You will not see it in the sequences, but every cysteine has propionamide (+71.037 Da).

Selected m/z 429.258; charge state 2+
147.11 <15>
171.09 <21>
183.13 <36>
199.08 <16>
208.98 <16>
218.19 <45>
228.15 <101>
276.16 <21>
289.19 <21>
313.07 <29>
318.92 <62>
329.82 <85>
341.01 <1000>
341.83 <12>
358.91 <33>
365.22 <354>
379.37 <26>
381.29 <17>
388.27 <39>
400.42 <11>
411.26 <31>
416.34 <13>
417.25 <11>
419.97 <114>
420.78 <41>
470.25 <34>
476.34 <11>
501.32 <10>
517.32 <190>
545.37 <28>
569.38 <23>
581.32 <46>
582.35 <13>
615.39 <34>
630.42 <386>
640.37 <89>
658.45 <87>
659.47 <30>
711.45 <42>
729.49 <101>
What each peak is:
y1 +K	147.11
y2 +A	218.19
y3 +A	289.19
y4 +V	388.27
y5 +E	517.32
y6 +L	630.42
y7 +V	729.49
y7(2+)	365.22
b3 +GAV	228.15
b5 +LE	470.25
b6 +V	569.38
b7 +A	640.37
precursor-H2O(2+)	419.97
First choice: GAVLEVAAK
Est. probability: 99%
Other contenders: -
Mods: none
Elemental formula: C38H68N10O12
Share of listed intensity explained: 46%
Bond coverage: 7 of 8
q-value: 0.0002
Measured neutral mass: 856.501 Da

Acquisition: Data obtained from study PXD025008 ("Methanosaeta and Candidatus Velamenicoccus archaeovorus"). The digesting enzyme was trypsin. Setup: LTQ Orbitrap Velos, CID. The fragment scans are low resolution (about ±0.5 m/z).